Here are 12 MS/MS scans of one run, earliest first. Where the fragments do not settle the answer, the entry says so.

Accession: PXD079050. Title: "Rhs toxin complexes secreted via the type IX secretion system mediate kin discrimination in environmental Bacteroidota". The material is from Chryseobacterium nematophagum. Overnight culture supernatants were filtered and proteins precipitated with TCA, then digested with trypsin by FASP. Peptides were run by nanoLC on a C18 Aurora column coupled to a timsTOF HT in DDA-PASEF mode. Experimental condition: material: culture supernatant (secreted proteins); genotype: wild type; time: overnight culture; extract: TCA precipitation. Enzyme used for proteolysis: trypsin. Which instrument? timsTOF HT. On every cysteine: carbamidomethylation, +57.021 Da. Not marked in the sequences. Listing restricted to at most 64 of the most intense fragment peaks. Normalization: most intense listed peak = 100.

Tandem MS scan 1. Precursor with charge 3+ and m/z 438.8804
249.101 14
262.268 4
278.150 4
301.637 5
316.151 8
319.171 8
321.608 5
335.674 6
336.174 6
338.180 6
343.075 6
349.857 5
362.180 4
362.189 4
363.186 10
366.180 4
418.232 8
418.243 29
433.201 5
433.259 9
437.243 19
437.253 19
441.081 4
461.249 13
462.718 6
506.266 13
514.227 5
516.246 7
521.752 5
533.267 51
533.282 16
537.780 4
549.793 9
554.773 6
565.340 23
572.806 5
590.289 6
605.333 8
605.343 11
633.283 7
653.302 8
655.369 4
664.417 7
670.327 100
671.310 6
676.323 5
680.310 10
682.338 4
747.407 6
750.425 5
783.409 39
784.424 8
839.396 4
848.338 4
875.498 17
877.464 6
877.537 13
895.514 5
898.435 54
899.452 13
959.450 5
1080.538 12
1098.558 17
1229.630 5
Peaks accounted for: y3 at 319.17, y4 at 418.24, y5 at 533.27, y6 at 670.33, y7 at 783.41, y8 at 898.44, y9(2+) at 506.27, y10 at 1098.56, y5-NH3 at 516.25, y6-NH3 at 653.30, y10-H2O at 1080.54, prec-NH3(3+) at 433.20, int. SID at 316.15, int. DIH at 366.18
ID: SESIDIHDVSGR, 0.99
Formula: C53H87N17O22 | Precursor mass error: -1.4 ppm | Order taken from the database: S1-E2, S10-R12

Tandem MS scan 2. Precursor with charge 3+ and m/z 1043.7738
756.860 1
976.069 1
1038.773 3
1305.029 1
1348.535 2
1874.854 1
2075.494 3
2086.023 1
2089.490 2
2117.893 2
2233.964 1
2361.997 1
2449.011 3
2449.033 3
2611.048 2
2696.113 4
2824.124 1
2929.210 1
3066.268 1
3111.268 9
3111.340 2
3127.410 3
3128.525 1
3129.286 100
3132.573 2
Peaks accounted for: y12(2+) at 756.86, y15 at 1874.85, y19 at 2362.00, y20 at 2449.03, y21(2+) at 1305.03, y22 at 2696.11, y22(2+) at 1348.54, y23 at 2824.12, prec at 3129.29
ID: GFTQSCSENDETCTNSYQQDRVDIM[Oxidation]K, 0.90
Formula: C124H193N37O52S3 | Precursor mass error: +7.6 ppm | Order taken from the database: G1-T3, E8-E11, T12-T14, N15-K26

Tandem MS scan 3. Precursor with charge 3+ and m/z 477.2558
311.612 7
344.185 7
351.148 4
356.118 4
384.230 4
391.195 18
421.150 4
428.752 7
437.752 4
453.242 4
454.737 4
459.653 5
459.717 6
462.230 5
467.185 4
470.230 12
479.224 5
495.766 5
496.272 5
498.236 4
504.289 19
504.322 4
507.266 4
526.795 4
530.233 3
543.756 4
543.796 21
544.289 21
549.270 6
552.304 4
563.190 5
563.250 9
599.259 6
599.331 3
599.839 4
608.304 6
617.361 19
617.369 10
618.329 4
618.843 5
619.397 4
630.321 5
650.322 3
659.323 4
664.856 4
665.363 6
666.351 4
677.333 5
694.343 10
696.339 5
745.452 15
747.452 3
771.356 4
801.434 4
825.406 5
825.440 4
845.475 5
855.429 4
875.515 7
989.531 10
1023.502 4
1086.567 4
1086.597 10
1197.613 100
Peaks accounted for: y3 at 391.20, y5 at 617.36, y6 at 745.45, y7(2+) at 437.75, y8 at 989.53, y9 at 1086.57, y9(2+) at 543.80, y10(2+) at 608.30, y11(2+) at 664.86, b3 at 344.19, y7-H2O(2+) at 428.75, y10-H2O at 1197.61, b8-H2O(2+) at 454.74
ID: TIEPDEKIITDR, 0.99
Formula: C61H104N16O23 | Precursor mass error: -0.3 ppm | Order taken from the database: T10-R12

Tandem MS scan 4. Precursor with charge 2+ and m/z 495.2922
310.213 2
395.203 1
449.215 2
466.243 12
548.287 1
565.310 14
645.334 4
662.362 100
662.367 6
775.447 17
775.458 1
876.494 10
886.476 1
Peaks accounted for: y3 at 395.20, y4 at 466.24, y5 at 565.31, y6 at 662.36, y7 at 775.45, y8 at 876.49, y4-NH3 at 449.22, y5-NH3 at 548.29, y6-NH3 at 645.33, b3-H2O at 310.21
ID: LTLPVAGYR, 0.99
Formula: C46H76N12O12 | Precursor mass error: -0.7 ppm | Order taken from the database: G7-R9

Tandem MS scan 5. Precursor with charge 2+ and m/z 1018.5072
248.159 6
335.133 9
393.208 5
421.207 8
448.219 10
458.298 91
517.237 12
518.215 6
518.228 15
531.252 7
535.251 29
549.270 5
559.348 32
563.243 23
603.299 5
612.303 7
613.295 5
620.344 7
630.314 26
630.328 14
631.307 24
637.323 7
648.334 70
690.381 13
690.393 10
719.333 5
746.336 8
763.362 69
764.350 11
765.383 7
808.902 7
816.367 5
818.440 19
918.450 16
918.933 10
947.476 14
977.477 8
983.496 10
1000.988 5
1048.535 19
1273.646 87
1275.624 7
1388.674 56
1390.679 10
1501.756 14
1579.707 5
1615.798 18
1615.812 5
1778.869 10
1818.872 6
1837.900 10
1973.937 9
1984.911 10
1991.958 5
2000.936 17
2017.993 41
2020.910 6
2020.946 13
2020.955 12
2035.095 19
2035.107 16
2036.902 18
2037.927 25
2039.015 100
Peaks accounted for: y2 at 248.16, y4 at 458.30, y5 at 559.35, y6 at 690.38, y7 at 818.44, y8 at 947.48, y9 at 1048.54, y11 at 1273.65, y11(2+) at 637.32, y12 at 1388.67, y13 at 1501.76, y14 at 1615.80, y15 at 1778.87, y16(2+) at 918.45, b4 at 421.21, b5 at 535.25, b6 at 648.33, b7 at 763.36, y16-NH3 at 1818.87, b5-H2O at 517.24, b5-NH3 at 518.23, b6-H2O at 630.33, b6-NH3 at 631.31, b7-NH3 at 746.34, a6 at 620.34, int. GYN at 335.13, int. GYNI at 448.22
ID: TVGYNIDPQTEQMTPITK, 0.99
Formula: C88H142N22O31S | Precursor mass error: +3.3 ppm | Order taken from the database: T1-V2, P8-Q9, P15-I16, T17-K18

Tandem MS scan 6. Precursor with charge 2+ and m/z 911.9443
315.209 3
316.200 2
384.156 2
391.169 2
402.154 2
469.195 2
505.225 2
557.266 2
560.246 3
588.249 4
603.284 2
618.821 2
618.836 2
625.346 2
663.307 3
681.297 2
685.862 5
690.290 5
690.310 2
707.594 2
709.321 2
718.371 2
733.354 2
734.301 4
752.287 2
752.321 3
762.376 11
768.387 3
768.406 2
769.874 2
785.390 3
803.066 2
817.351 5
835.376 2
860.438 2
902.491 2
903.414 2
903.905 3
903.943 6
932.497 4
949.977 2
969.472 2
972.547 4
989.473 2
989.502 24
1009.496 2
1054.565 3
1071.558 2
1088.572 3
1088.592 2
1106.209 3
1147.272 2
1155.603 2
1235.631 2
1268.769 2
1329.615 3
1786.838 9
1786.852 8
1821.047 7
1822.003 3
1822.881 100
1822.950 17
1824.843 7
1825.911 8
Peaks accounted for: y6 at 762.38, y8 at 932.50, y9 at 989.50, y10 at 1088.57, y11 at 1235.63, y13(2+) at 768.39, b4 at 402.15, b5 at 588.25, y10-NH3 at 1071.56, b4-H2O at 384.16, b7-NH3 at 817.35, a5 at 560.25, prec-NH3(2+) at 903.41, prec at 1822.88
ID: GTENWFVGGITDENKR, 0.90
Formula: C79H119N23O27 | Precursor mass error: +5.2 ppm | Order taken from the database: G1-E3, G9-I10, T11-R16

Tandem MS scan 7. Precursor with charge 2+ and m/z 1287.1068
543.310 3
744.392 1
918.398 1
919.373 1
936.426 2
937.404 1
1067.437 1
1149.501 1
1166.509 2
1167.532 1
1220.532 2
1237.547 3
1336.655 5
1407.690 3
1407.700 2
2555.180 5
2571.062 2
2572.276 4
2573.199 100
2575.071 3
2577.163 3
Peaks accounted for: y5 at 543.31, y7 at 744.39, y13 at 1336.66, y14 at 1407.69, b9 at 1067.44, b10 at 1166.51, b11 at 1237.55, b8-H2O at 918.40, b8-NH3 at 919.37, b10-NH3 at 1149.50, b11-NH3 at 1220.53, prec at 2573.20
ID: YSNNNETIMVAPAGGFYSNPELGK, 0.60; alternatively something unlisted, 0.40

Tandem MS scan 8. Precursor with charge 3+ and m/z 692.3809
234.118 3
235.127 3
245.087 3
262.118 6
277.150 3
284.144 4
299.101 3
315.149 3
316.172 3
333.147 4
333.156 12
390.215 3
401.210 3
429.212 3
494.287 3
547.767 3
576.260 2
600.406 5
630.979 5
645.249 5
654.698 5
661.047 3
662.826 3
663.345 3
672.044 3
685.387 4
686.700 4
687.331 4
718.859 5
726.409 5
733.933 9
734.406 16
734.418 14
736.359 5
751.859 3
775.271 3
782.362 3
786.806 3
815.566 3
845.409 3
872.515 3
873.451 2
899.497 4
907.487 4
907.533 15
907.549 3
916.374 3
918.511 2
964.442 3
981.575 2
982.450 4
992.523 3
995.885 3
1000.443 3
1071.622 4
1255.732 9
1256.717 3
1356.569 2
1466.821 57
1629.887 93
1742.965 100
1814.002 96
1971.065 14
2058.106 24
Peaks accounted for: y5 at 600.41, y11 at 1255.73, y12(2+) at 685.39, y13 at 1466.82, y14 at 1629.89, y15 at 1742.97, y16 at 1814.00, b2 at 262.12, b3 at 333.16, b4-NH3 at 429.21, prec-NH3(3+) at 686.70
ID: NFAIYPNPSKDEVNILLK, 0.90
Formula: C96H151N23O28 | Precursor mass error: +5.3 ppm | Order taken from the database: N1-F2, P8-V13, N14-K18

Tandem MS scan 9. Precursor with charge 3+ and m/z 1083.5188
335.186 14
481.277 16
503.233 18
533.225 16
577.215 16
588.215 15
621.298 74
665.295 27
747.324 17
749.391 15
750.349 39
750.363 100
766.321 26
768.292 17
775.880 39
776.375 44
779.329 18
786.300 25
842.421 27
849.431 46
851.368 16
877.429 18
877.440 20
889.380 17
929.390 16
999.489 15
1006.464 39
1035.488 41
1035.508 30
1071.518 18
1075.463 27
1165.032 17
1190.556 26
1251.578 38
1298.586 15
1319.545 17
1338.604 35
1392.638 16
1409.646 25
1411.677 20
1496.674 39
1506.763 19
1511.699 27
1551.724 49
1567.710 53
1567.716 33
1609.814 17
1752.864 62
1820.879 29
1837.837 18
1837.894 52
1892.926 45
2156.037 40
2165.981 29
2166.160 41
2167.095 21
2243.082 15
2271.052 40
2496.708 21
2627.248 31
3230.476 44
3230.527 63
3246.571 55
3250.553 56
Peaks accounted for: y7 at 750.36, y8 at 849.43, y10 at 1035.49, y12 at 1251.58, y13 at 1338.60, y14 at 1409.65, y15 at 1496.67, y16 at 1567.71, y22 at 2156.04, y23 at 2243.08, b6 at 665.30, b7 at 779.33, b9 at 1006.46, b14 at 1511.70, b17 at 1752.86, b26 at 2627.25, y19-H2O at 1820.88, b8-H2O at 889.38, b15-NH3 at 1551.72, b19-H2O at 1892.93
ID: IEGAMYNQVSGFITGIASASDTDAVQGTETSK, 0.90
Formula: C137H218N36O53S | Precursor mass error: +4.8 ppm | Order taken from the database: I1-Y6, Q8-V9, G11-T14, G15-I16, D21-T22, D23-A24, G27-K32

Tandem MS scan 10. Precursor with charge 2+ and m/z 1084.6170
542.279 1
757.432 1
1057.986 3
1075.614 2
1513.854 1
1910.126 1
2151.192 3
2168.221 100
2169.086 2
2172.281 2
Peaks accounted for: y14 at 1513.85, y14(2+) at 757.43, y18 at 1910.13, b5 at 542.28, prec-H2O(2+) at 1075.61, prec at 2168.22
ID: EELIGINAGIVKEVTENLVK, 0.60; alternatively something unlisted, 0.40

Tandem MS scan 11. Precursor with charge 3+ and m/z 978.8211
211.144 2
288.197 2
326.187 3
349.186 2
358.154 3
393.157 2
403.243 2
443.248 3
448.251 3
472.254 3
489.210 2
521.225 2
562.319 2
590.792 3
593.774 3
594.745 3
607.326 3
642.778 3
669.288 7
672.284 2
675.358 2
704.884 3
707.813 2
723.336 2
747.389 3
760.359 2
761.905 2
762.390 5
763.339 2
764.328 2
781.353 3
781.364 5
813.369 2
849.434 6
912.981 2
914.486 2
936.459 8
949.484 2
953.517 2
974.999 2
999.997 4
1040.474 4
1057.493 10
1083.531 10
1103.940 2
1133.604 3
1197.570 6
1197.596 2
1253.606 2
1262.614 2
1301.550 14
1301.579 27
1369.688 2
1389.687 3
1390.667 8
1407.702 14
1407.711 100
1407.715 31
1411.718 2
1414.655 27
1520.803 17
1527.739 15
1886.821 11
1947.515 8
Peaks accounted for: y6 at 675.36, y7 at 762.39, y8 at 849.43, y9 at 936.46, y10 at 1083.53, y11 at 1197.57, y13 at 1407.71, y14 at 1520.80, b6 at 781.35, b8 at 1057.49, b10 at 1301.58, b11 at 1414.66, b12 at 1527.74, y13-H2O at 1389.69, y13-NH3 at 1390.67, b6-H2O at 763.34, b6-NH3 at 764.33, b8-NH3 at 1040.47, int. IP at 211.14, int. PLNF at 472.25, int. YIED at 521.23
ID: IFQDNYYIEDIIPLNFSSSNSIVDK, 0.90
Formula: C134H200N30O44 | Precursor mass error: +2.7 ppm | Order taken from the database: I1-Y6, Y7-I8, E9-D10, P13-L14, N20-K25

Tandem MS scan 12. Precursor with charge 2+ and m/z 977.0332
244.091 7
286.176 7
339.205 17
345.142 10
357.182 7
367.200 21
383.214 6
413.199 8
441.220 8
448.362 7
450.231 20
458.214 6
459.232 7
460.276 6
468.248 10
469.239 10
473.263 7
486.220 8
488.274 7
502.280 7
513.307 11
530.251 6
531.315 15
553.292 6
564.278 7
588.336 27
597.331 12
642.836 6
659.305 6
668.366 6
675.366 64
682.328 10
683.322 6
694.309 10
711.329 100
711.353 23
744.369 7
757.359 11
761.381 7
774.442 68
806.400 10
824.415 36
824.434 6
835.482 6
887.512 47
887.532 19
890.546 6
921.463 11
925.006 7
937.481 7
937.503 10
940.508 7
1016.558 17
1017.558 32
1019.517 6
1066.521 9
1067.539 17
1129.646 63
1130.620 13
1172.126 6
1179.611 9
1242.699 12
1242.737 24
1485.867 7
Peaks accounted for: y4 at 460.28, y5 at 531.32, y6 at 588.34, y7 at 675.37, y8 at 774.44, y9 at 887.51, y10 at 1016.56, y11 at 1129.65, y12 at 1242.74, b4 at 367.20, b5 at 468.25, b7 at 711.33, b8 at 824.42, b9 at 937.50, b10 at 1066.52, b11 at 1179.61, y5-H2O at 513.31, b5-H2O at 450.23, b6-H2O at 564.28, b7-NH3 at 694.31, b8-H2O at 806.40, a4 at 339.21, int. NE at 244.09, int. AIT at 286.18, int. TNE at 345.14
ID: [Gln->pyro-Glu]-QAAITNEILEIVSGAEALK, 0.99
Formula: C86H145N21O30 | Precursor mass error: +2.7 ppm | Order taken from the database: Q1-I4, N6-E7, E16-K19